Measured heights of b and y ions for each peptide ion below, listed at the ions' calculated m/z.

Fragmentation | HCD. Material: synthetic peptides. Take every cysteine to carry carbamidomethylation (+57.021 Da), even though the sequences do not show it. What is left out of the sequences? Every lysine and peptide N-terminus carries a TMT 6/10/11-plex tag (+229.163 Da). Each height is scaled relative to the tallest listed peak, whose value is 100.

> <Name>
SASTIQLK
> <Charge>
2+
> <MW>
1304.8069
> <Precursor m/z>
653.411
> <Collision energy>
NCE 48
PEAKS
376.276 | 100 y1
576.319 | 98 b4
317.202 | 77 b1
475.271 | 72 b3
388.239 | 44 b2
489.360 | 38 y2
689.403 | 30 b5
817.462 | 29 b6
617.418 | 22 y3
730.502 | 7 y4

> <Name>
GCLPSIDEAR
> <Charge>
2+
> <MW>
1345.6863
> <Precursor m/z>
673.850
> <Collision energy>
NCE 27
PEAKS
246.156 | 100 y2
375.199 | 84 y3
560.306 | 35 b3
972.502 | 30 b7
175.119 | 25 y1
1101.545 | 25 b8
787.394 | 15 y7
447.222 | 12 b2
287.192 | 7 b1
857.475 | 6 b6
744.391 | 5 b5
1172.582 | 5 b9
490.226 | 3 y4
900.479 | 3 y8
1060.509 | 2 y9
603.310 | 1 y5

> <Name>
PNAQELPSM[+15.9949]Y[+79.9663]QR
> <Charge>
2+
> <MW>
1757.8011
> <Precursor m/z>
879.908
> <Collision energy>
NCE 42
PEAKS
769.404 | 100 b5
882.488 | 55 b6
175.119 | 45 y1
441.266 | 42 b2
640.362 | 42 b4
512.303 | 30 b3
546.207 | 12 y3
303.178 | 10 y2
1066.573 | 7 b8
327.223 | 2 b1

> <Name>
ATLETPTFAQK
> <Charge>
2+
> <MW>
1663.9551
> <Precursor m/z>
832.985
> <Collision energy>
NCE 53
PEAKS
301.207 | 100 b1
402.255 | 97 b2
515.339 | 31 b3
644.382 | 28 b4
376.276 | 19 y1
504.334 | 6 y2
575.371 | 6 y3
745.429 | 4 b5
722.440 | 2 y4

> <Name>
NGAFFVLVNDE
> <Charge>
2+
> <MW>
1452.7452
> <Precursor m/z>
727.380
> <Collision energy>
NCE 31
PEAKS
865.477 | 100 b6
766.409 | 75 b5
978.561 | 59 b7
619.340 | 28 b4
377.130 | 22 y3
263.087 | 21 y2
1077.629 | 21 b8
472.272 | 8 b3
476.199 | 7 y4
148.060 | 5 y1
589.283 | 4 y5
1191.672 | 3 b9
344.213 | 2 b1
401.235 | 2 b2
688.351 | 1 y6

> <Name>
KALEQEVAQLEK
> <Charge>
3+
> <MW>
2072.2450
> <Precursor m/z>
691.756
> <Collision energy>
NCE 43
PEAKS
579.350 | 100 b6^2
450.800 | 88 b4^2
514.829 | 81 b5^2
376.276 | 70 y1
505.318 | 51 y2
329.736 | 40 b2^2
386.278 | 35 b3^2
618.402 | 31 y3
587.428 | 25 b1
294.218 | 22 b1^2
628.884 | 18 b7^2
817.498 | 16 y5
658.465 | 14 b2
900.592 | 13 b4
746.461 | 12 y4
771.549 | 9 b3
664.403 | 8 b8^2
1028.651 | 8 b5
1157.693 | 8 b6
728.432 | 6 b9^2
916.567 | 4 y6
1045.609 | 2 y7
1256.761 | 2 b7
1327.799 | 1 b8

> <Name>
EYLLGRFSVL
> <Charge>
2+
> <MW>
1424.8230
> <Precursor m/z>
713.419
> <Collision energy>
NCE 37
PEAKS
359.213 | 100 b1
635.360 | 98 b3
748.444 | 69 b4
481.287 | 62 b6^2
522.276 | 58 b2
1067.625 | 49 y9
598.337 | 46 b8^2
678.393 | 33 y6
647.871 | 31 b9^2
791.477 | 28 y7
231.170 | 24 y2
904.561 | 21 y8
805.466 | 20 b5
554.821 | 10 b7^2
132.102 | 8 y1
311.190 | 4 y5^2
621.372 | 4 y5
534.316 | 2 y9^2
1108.635 | 2 b7
1195.667 | 1 b8